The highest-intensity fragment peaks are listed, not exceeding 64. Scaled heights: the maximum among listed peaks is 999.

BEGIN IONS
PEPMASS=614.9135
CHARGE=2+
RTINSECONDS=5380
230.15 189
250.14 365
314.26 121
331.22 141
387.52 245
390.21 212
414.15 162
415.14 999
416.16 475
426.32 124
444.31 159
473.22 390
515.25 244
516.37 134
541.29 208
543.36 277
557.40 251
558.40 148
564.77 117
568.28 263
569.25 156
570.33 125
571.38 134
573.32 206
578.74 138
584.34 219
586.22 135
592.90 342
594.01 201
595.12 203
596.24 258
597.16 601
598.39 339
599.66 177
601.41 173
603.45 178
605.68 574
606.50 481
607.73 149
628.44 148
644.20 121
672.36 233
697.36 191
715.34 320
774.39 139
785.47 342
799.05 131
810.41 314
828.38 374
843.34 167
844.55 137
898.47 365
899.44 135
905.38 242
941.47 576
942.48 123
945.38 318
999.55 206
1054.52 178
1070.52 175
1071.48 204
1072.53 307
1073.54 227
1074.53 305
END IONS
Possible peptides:
1. (tmt)-TLLASILLR, probability 99%
Molecular formula: C54[13C]4H106N13[15N]O14 | Theoretical neutral mass: 1227.8117 Da | Backbone bonds with an ion: 8 of 8 | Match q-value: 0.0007 | Neutral mass: 1227.812 Da | Residues the ladder does not order: none
Fragment matches: b1 331.22, b2 444.31, b3 557.40, y5 601.41, p-H2O++ 605.68, b4 628.44, y6 672.36, b5-H2O 697.36, b5 715.34, y7 785.47, b6-H2O 810.41, b6 828.38, y8 898.47, y8 M+1 899.44, b7 941.47, b7 M+1 942.48, b8 1054.52

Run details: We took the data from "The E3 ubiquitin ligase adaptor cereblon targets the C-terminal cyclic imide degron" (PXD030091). Species listed for the study: Homo sapiens and Bos taurus. Recorded for this sample: strain: MM.1S; material: cells. The enzyme used for digestion was trypsin. Fragmentation was carried out by CID, with Orbitrap Fusion Lumos as the instrument. Fragment masses are of low resolution, good to about 0.5 m/z.